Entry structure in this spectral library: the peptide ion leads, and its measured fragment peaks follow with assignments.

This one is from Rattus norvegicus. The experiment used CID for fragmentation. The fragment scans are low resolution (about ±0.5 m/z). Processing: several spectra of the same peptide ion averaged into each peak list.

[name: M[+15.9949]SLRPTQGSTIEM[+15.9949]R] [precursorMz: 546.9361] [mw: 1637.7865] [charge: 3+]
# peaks
305.30[69] = y2-NH3,
405.10[90] = y7^2,
434.50[73],
445.00[66],
450.50[87],
451.50[101],
468.40[136],
469.50[279] = y8^2,
475.40[67],
483.30[155],
484.20[67],
486.50[243],
487.40[115],
488.50[78],
499.30[81],
500.20[100],
501.40[116],
502.50[143],
503.50[276],
504.30[198],
511.40[101],
512.30[132],
513.30[68],
517.30[393],
518.20[227],
519.30[140],
520.50[90],
529.30[738] = b10-H2O^2,
530.20[999],
531.40[438],
532.50[180],
533.50[106],
537.30[447],
538.60[533] = b10^2,
539.40[163],
720.10[124],
721.40[74],
809.50[917] = y7,
810.10[211],
1071.70[111]
Conf.: good

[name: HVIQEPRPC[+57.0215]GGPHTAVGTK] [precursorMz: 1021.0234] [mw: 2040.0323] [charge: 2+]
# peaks
607.50[275] = b5,
819.70[205] = b15^2,
838.00[109],
845.60[124],
855.10[112],
860.10[148],
868.90[372],
869.60[363],
894.50[115],
897.60[200] = b17^2,
903.40[608] = y17^2,
904.20[149],
913.50[323],
938.90[148],
939.70[141],
947.90[189],
948.70[228],
952.80[141] = y18^2,
956.90[226],
957.90[196],
968.20[342],
976.40[148],
977.60[152],
981.00[160],
985.70[440],
986.40[999],
997.90[102],
998.90[177],
999.80[157],
1001.50[99],
1002.30[187],
1003.20[641],
1004.20[489],
1005.70[113],
1012.20[630] = precursor-H2O^2,
1013.00[163],
1417.70[101],
1434.60[469] = y14,
1435.60[349] = y14 M+1,
1436.70[126]
Conf.: firm